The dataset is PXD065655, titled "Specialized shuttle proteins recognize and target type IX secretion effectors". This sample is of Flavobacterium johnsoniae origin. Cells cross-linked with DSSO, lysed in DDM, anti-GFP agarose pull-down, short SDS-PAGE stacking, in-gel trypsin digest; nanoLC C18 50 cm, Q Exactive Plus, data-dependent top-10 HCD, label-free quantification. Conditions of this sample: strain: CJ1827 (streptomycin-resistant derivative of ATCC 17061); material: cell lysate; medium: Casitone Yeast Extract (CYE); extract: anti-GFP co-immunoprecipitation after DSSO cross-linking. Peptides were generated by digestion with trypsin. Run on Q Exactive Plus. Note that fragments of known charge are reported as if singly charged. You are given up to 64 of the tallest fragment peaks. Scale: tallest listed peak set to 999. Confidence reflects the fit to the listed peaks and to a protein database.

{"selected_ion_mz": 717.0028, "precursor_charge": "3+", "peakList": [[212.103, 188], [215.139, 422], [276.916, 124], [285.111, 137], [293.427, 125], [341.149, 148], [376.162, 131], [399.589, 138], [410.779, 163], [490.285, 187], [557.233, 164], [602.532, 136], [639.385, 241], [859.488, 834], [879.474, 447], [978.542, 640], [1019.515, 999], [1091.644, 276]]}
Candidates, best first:
* NPYYGSSM[+15.9949]LTC[+57.0215]GNVVETIK (about even)
Measured neutral mass: 2147.987 Da
Ion assignments:
  212.10 b2
  215.14 int(LT)
  490.29 y4
  859.49 y8
  1019.52 y9